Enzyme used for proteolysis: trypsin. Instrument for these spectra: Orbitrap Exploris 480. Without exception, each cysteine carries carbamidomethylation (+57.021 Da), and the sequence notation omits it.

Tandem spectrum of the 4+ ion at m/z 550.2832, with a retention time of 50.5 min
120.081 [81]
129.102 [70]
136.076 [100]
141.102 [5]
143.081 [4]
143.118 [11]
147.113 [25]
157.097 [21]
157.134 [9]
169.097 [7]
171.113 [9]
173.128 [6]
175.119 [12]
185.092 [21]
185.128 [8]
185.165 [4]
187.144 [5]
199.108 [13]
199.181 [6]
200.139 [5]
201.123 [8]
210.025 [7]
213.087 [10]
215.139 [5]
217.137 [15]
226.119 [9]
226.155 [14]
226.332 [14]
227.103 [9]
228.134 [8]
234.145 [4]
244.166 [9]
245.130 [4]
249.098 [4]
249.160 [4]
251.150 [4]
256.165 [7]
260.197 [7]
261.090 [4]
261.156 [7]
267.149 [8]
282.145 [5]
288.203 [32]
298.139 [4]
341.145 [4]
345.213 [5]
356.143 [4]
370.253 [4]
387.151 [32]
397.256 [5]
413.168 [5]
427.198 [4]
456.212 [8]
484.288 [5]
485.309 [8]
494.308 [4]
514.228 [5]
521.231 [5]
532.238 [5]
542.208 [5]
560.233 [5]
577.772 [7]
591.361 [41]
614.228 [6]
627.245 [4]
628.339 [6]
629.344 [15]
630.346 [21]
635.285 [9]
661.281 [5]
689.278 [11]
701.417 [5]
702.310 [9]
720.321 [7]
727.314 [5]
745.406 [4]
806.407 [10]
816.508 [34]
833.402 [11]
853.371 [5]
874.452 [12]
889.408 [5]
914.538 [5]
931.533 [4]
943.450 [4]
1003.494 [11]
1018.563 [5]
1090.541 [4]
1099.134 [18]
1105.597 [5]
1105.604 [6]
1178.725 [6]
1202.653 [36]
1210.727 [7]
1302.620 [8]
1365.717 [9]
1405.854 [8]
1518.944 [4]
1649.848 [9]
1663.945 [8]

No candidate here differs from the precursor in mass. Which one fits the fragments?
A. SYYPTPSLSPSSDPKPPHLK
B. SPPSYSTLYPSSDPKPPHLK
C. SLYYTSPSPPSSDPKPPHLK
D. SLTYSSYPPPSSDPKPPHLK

SPPSYSTLYPSSDPKPPHLK, labeled B.

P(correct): 0.99
Peak annotations:
136.08: Y immonium
129.10: y1-18
591.36: y5
1202.65: y11
816.51: y7
387.15: internal PSSD
147.11: y1
185.09: b2
157.10: a2
833.40: b8
1649.85: y15-17
702.31: b7-18
1365.72: y12
260.20: y2
720.32: b7
1105.60: y10
397.26: y3
514.23: b5-18
532.24: b5
1018.56: y9
282.15: b3
931.53: y8
494.31: y4